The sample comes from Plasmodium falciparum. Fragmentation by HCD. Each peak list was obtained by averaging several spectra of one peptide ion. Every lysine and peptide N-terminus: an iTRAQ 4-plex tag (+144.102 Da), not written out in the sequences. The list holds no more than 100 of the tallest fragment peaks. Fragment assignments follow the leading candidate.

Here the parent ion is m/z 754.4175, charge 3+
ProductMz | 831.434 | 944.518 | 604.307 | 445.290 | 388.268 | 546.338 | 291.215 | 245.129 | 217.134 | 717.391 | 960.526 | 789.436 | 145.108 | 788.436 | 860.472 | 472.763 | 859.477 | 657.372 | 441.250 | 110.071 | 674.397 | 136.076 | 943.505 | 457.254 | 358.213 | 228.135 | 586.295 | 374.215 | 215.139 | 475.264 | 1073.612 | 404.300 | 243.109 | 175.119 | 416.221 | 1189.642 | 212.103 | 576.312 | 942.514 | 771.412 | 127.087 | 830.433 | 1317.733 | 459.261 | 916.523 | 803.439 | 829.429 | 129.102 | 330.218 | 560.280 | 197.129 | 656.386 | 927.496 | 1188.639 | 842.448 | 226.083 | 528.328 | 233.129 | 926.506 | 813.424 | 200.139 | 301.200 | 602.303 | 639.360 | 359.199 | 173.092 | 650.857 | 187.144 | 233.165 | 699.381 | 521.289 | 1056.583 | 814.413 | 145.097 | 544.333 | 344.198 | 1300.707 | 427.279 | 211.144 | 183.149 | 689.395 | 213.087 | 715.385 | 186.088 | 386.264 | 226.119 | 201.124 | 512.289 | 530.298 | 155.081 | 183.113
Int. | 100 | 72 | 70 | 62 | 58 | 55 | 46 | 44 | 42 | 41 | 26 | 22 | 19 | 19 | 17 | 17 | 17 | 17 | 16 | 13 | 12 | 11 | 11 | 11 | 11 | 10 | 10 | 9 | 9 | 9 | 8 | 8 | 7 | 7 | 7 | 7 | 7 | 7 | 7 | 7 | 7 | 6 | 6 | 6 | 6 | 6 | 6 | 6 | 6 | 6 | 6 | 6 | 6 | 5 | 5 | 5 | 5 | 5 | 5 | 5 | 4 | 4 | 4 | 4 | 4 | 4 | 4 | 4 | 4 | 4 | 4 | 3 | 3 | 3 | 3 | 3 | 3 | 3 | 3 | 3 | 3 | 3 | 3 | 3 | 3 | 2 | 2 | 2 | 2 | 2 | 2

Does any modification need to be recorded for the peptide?
None to report.

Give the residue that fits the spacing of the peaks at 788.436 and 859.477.
The step is 71.041; alanine (A) has residue mass 71.037 and matches it.

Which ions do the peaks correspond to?
291.215 y1, 388.268 y2, 445.290 y3, 546.338 y4, 674.397 y5, 788.436 y6, 859.477 y7, 960.526 y8, 1073.612 y9, 1317.733 y11, 374.215 b2, 475.264 b3, 604.307 b4, 717.391 b5, 831.434 b6, 944.518 b7, 1188.639 b9, 427.279 y3-H2O, 528.328 y4-H2O, 656.386 y5-H2O, 657.372 y5-NH3, 771.412 y6-NH3, 842.448 y7-NH3, 942.514 y8-H2O, 943.505 y8-NH3, 1056.583 y9-NH3, 1300.707 y11-NH3, 650.857 y11-NH3²⁺, 457.254 b3-H2O, 586.295 b4-H2O, 699.381 b5-H2O, 813.424 b6-H2O, 814.413 b6-NH3, 926.506 b7-H2O, 927.496 b7-NH3, 576.312 a4, 689.395 a5, 803.439 a6, 916.523 a7, 127.087 int. GP-CO, 145.097 int. TA-CO, 155.081 int. GP, 173.092 int. TA, 183.149 int. LP-CO, 186.088 int. AN, 187.144 int. IT-CO, 197.129 int. IT-H2O, 200.139 int. IN-CO, 211.144 int. LP, 215.139 int. IT, 217.134 int. PF-CO, 228.135 int. IN, 243.109 int. NQ, 245.129 int. PF, 358.213 int. LPF, 459.261 int. PFIT, 530.298 int. PFITA, 145.108 intact tag, 860.472 y7+i, 1189.642 b9+i

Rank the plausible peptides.
TQTEINLPFITANQTGPK (high)